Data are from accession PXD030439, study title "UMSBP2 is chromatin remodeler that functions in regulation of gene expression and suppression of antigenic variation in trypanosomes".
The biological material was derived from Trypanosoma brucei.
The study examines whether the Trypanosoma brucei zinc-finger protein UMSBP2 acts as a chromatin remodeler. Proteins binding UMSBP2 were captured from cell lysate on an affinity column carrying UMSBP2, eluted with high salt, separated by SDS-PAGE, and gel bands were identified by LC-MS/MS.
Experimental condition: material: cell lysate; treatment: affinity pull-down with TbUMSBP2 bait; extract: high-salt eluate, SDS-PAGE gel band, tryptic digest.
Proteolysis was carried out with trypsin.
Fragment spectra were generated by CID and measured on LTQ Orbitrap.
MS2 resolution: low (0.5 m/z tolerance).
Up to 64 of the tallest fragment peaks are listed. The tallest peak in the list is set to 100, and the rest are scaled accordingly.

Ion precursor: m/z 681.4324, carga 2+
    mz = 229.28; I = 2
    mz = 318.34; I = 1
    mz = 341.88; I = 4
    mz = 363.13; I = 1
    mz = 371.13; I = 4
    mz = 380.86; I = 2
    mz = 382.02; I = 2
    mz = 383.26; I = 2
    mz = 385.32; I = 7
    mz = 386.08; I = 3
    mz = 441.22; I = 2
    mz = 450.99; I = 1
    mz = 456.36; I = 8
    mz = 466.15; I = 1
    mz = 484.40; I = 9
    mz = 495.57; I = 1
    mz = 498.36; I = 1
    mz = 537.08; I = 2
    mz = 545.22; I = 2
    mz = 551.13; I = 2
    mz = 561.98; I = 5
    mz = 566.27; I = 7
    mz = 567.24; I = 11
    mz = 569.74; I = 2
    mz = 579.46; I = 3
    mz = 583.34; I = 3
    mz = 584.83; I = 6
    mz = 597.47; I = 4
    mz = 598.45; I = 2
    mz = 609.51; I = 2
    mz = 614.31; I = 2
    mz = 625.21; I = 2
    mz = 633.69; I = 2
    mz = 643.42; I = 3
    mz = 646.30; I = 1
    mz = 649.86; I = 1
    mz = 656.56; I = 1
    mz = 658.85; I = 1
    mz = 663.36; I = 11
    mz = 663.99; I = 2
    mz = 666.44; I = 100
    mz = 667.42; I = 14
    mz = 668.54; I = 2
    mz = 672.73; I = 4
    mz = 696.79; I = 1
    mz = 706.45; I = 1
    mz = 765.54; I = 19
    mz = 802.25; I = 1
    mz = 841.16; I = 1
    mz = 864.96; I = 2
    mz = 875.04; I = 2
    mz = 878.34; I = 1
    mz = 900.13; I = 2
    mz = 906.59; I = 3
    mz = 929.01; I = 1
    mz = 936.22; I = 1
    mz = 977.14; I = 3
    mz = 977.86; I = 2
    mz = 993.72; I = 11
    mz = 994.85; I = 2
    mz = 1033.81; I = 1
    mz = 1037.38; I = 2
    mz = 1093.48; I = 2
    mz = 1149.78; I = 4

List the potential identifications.
- IVGVDLVPIAPIR (almost certain)

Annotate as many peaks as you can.
y3+ at 385.32; y4+ at 456.36; y6+ at 666.44; y7+ at 765.54; y9+ at 993.72; y11+ at 1149.78; b5+ at 484.40; b6+ at 597.47; b9+ at 906.59; b6-H2O+ at 579.46; b6+ M+1 at 598.45; y6+ M+1 at 667.42; y9+ M+1 at 994.85

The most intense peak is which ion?
m/z 666.44 is due to y6+, that is, the last 6 residues (PIAPIR), charge 1+.

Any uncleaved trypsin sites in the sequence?
No.

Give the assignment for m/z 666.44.
The identity of the m/z 666.44 peak is y6+: the last 6 residues (PIAPIR), charge 1+.

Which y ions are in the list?
y3, y4, y6, y7, y9 and y11.